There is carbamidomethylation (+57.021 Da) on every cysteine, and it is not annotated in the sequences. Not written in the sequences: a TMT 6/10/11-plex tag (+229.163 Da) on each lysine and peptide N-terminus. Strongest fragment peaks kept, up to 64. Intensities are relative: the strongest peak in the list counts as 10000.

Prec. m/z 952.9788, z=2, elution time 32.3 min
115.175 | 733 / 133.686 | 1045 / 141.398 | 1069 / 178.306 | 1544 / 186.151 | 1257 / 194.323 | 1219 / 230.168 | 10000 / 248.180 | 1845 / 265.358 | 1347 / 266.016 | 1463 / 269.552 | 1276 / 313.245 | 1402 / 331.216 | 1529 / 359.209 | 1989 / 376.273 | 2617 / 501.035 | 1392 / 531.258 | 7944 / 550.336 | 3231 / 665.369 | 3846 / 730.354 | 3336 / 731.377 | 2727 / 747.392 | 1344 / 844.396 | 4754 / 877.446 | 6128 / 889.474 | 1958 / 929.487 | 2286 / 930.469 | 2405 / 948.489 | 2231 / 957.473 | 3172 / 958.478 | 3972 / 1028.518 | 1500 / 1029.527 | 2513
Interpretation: EGDAQNLAPDDSSK - fairly confident
Mods: only the fixed ones; Monoisotopic mass: 1903.9529 Da; Cleavages seen: 9 of 13; From protein: Chromatin assembly factor 1 subunit B (Chaf1b, Q9D0N7); Position in protein: 557-570; Order not fixed by the main ion series: G2-D3, A4-Q5, P9-D10
Peaks accounted for:
115.175 | 733 ? / 133.686 | 1045 ? / 141.398 | 1069 ? / 178.306 | 1544 ? / 186.151 | 1257 ? / 194.323 | 1219 ? / 230.168 | 10000 whole tag / 248.180 | 1845 ? / 265.358 | 1347 ? / 266.016 | 1463 ? / 269.552 | 1276 ? / 313.245 | 1402 ? / 331.216 | 1529 a1 / 359.209 | 1989 b1 / 376.273 | 2617 y1 / 501.035 | 1392 ? / 531.258 | 7944 b3 / 550.336 | 3231 y3 / 665.369 | 3846 y4 / 730.354 | 3336 b5 / 731.377 | 2727 ? / 747.392 | 1344 ? / 844.396 | 4754 b6 / 877.446 | 6128 y6 / 889.474 | 1958 ? / 929.487 | 2286 a7 / 930.469 | 2405 y7-H2O / 948.489 | 2231 y7 / 957.473 | 3172 b7 / 958.478 | 3972 ? / 1028.518 | 1500 b8 / 1029.527 | 2513 ?

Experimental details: Species in the dataset: Homo sapiens and Mus musculus. The sample: method: TMT isobaric labelling, high pH reversed-phase fractionation, nanoLC-MS/MS DDA; fraction: fraction 3. Cleavage enzyme: trypsin. Fragment ions were generated by HCD.